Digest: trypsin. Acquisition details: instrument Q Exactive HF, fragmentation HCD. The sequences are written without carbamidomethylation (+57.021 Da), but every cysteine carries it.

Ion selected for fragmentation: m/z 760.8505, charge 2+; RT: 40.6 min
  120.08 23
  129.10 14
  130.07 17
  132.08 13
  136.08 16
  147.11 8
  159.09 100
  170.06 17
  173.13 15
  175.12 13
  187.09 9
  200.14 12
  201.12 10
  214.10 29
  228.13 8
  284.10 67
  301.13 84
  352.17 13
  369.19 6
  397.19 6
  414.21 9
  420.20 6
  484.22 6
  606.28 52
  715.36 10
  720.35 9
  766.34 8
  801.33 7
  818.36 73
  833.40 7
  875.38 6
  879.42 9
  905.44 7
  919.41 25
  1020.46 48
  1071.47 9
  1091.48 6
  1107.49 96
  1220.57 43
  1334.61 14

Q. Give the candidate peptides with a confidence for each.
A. WNISTTPDWMNR - 0.99

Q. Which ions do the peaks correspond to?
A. {"159.09": "Imm-W", "173.13": "internal-IS-CO", "175.12": "y1", "200.14": "internal-NI-CO", "201.12": "internal-IS", "228.13": "internal-NI", "284.10": "b2-NH3", "301.13": "b2", "397.19": "b3-NH3", "414.21": "b3", "420.20": "y3", "484.22": "b4-NH3", "606.28": "y4", "801.33": "y6-NH3", "818.36": "y6", "919.41": "y7", "1020.46": "y8", "1107.49": "y9", "1220.57": "y10", "1334.61": "y11"}

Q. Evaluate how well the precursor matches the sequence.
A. With a calculated m/z of 760.8512, the error comes to -0.9 ppm.

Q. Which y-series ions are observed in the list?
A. y1, y3, y4, y6, y7, y8, y9, y10 and y11.